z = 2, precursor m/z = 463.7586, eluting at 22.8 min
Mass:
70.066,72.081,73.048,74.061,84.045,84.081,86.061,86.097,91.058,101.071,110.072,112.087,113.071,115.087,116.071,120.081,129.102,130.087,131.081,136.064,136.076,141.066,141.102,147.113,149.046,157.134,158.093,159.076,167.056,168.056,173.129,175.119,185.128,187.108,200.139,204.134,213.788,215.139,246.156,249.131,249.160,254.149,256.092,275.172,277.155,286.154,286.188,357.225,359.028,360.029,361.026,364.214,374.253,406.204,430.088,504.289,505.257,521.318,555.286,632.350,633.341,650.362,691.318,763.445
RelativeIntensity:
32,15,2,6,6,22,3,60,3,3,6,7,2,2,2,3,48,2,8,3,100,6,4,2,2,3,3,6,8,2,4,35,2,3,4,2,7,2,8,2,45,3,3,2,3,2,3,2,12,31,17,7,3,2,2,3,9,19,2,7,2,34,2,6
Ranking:
#1 YIEFAKR: 98%
PTMs: none; Monoisotopic mass: 925.5022 Da; Mass error: +0.5 ppm; Cleavages seen: 5 of 6; Stretches of unproven order: A5-K6
What each peak is:
84.045  E-H2O immonium
84.081  K-NH3 immonium
86.097  L/I immonium
112.087  R-NH3 immonium
120.081  F immonium
136.076  Y immonium
158.093  y(1)-NH3
175.119  y(1)
200.139  int(AK)
249.160  a(2)
277.155  b(2)
286.188  y(2)-NH3
357.225  y(3)-NH3
374.253  y(3)
406.204  b(3)
504.289  y(4)-NH3
521.318  y(4)
632.350  y(5)-H2O
633.341  y(5)-NH3
650.362  y(5)
763.445  y(6)

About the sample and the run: Sample origin: Hyphomicrobium sp. MC8b. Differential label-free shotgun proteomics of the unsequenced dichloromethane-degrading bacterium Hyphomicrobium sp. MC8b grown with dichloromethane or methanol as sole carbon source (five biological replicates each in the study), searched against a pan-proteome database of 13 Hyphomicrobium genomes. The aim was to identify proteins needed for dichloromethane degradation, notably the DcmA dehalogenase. Experimental condition: strain: MC8b; material: cells; medium: mineral minimal medium; time: exponential phase; genome: PRJEB40967. Protease used: trypsin. The mass spectrometer was Q Exactive HF.